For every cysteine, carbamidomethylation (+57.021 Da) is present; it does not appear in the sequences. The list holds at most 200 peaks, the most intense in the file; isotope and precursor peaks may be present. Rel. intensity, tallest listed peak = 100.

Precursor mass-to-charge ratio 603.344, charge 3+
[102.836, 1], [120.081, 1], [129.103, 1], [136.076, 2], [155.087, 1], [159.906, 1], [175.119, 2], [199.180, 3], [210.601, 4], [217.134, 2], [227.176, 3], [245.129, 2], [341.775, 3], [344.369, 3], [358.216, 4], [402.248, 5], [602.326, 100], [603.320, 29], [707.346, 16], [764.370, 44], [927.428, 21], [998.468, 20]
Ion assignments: y(7) = 764.37; y(8) = 927.43; y(9) = 998.47; y(6) = 707.35; a(2) = 199.18; b(2) = 227.18; int PF = 245.13; imm(Y) = 136.08; int PF-CO = 217.13; y(1) = 175.12; imm(F) = 120.08
Call: LILLPFIAYGGSW(diox)LGR
Confidence in the match: unlikely, 35%

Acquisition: Organisms in this study: Homo sapiens and Toxoplasma gondii RH. Sample details: strain: RH AP2XII-1 mAID / AP2XI-2 mAID; material: infected human foreskin fibroblast cells; genotype: AP2XII-1 and AP2XI-2 conditional double knockdown (auxin-inducible degron); treatment: indole-3-acetic acid (AP2 depletion); time: 48 h; medium: DMEM with 10% fetal bovine serum. Proteolysis was carried out with trypsin. MS/MS acquired on Q Exactive HF.